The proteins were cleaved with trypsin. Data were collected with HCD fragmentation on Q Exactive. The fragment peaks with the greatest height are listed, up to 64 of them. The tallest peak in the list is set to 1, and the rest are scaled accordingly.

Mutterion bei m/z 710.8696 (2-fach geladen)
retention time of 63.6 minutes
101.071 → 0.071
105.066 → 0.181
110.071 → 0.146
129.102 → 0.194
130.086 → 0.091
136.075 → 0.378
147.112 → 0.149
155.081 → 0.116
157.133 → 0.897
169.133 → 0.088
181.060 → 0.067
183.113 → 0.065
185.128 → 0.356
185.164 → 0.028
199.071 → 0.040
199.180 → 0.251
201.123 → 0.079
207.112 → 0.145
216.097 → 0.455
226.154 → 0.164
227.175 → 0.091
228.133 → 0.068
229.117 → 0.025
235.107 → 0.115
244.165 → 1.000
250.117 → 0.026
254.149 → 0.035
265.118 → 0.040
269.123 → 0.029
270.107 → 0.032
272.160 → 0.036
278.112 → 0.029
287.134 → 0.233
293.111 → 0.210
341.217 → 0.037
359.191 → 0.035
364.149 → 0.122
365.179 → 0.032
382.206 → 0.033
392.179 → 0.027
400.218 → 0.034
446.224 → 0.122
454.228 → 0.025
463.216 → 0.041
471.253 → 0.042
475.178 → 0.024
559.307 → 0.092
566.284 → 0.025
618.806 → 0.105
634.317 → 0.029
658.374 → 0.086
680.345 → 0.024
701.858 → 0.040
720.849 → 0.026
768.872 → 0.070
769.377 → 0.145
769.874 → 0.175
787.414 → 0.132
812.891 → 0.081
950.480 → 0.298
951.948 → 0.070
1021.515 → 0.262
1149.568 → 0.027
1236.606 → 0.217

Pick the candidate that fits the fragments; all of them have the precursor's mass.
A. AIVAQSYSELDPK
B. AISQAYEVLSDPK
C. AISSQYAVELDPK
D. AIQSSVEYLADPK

Chosen: B (AISQAYEVLSDPK). The number of matched b and y ions is 6 for A, 17 for B, 8 for C and 8 for D.

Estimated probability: 99%
Annotation: [(101.07, "Imm-Q"), (129.10, "y1-H2O+"), (130.09, "y1-NH3+"), (136.08, "Imm-Y"), (147.11, "y1+"), (157.13, "a2+"), (183.11, "int(IS-H2O)"), (185.13, "b2+"), (201.12, "int(IS)"), (207.11, "int(AY-CO)"), (216.10, "int(SQ)"), (226.15, "y2-H2O+"), (229.12, "int(EV)"), (235.11, "int(AY)"), (244.17, "y2+"), (254.15, "b3-H2O+"), (265.12, "int(YE-CO)"), (269.12, "int(SQA-H2O)"), (272.16, "b3+"), (287.13, "int(SQA)"), (293.11, "int(YE)"), (359.19, "y3+"), (364.15, "int(AYE)"), (382.21, "b4-H2O+"), (392.18, "int(YEV)"), (400.22, "b4+"), (446.22, "y4+"), (454.23, "b5-NH3+"), (463.22, "int(AYEV)"), (471.25, "b5+"), (559.31, "y5+"), (566.28, "y10-H2O++"), (618.81, "y11++"), (634.32, "b6+"), (658.37, "y6+"), (701.86, "prec-H2O++"), (787.41, "y7+"), (950.48, "y8+"), (1021.52, "y9+"), (1149.57, "y10+"), (1236.61, "y11+")]